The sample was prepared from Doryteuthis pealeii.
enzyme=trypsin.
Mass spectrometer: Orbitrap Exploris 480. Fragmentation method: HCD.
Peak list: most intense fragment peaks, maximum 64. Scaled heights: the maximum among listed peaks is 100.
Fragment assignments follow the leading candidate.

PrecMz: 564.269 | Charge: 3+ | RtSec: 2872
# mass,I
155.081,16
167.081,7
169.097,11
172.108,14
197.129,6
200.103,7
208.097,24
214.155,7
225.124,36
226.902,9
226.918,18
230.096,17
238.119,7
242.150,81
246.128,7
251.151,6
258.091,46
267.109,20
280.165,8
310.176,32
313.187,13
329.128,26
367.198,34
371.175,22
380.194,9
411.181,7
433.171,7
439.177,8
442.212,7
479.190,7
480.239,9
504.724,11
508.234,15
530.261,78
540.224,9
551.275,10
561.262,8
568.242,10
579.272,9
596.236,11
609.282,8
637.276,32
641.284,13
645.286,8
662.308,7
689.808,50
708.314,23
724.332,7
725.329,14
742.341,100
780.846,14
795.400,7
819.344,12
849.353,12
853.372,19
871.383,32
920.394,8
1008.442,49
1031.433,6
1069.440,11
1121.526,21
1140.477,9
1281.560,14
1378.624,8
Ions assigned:
169.097 int AP
172.108 int QA-CO
200.103 int QA
214.155 a2
225.124 b2-NH3
230.096 int PC[+57.0215]-CO
242.150 b2
251.151 int LH
258.091 int PC[+57.0215]
267.109 int HE
310.176 y2
313.187 b3
329.128 int APC[+57.0215]
367.198 y3
371.175 int PC[+57.0215]L
380.194 int LHE
411.181 int C[+57.0215]LH
433.171 int PDYG
442.212 int APC[+57.0215]L
479.190 int HEPD
504.724 y8(2+)
508.234 int PC[+57.0215]LH
530.261 y4
540.224 int C[+57.0215]LHE
561.262 y9(2+)
596.236 int PDYGY
637.276 int PC[+57.0215]LHE
641.284 y10(2+)
645.286 y5
689.808 y11(2+)
724.332 y6-H2O
725.329 y12(2+)
742.341 y6
780.846 y13-NH3(2+)
853.372 y7-H2O
871.383 y7
1008.442 y8
1121.526 y9
1281.560 y10
Possible identities:
* LQAPC[+57.0215]LHEPDYGYK [0.99]
PTMs: carbamidomethylation on C5
Formula: C76H111N19O23S
Intensity explained: 78%
Cleavages seen: 11 of 13
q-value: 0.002
From protein: Na+/K+ ATPase beta subunit (A4LAB0)
Protein positions: 163-176
Observed mass: 1689.785 Da